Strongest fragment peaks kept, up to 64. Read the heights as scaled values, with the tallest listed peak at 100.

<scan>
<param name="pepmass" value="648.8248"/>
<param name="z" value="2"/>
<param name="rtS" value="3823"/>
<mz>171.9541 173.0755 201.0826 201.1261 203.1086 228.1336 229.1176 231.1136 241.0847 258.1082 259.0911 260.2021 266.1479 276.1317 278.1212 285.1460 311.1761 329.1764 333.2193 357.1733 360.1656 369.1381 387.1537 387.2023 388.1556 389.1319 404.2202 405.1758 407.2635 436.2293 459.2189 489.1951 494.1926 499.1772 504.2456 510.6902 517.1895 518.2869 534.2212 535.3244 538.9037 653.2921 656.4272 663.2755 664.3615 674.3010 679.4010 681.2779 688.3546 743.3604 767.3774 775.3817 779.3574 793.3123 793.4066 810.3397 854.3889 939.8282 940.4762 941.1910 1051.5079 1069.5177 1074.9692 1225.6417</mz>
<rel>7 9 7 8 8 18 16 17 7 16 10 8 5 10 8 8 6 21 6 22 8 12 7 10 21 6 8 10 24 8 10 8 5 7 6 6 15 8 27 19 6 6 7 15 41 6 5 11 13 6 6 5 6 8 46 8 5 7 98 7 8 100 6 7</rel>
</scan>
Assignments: y3 at 407.26, y4 at 535.32, y5 at 664.36, y6 at 793.41, y7 at 940.48, y8 at 1069.52, b3 at 228.13, b4 at 357.17, b5 at 504.25, y8-H2O at 1051.51, int(VE) at 229.12, int(EQ) at 258.11, int(EE) at 259.09, int(QF) at 276.13, int(EQF) at 405.18, int(FEEQ) at 534.22
Best match: AGVEFEEQFLK (99%)
Calculated monoisotopic mass: 1295.6398 Da | Error: -3.6 ppm | Specificity: one end was not made by the enzyme

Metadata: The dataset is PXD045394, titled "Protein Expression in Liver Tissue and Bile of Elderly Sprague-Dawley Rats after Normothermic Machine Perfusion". Species: Rattus norvegicus. Conditions of this sample: strain: Sprague-Dawley; material: liver tissue. The protein sample was treated with trypsin for digestion. Instrument for these spectra: impact II.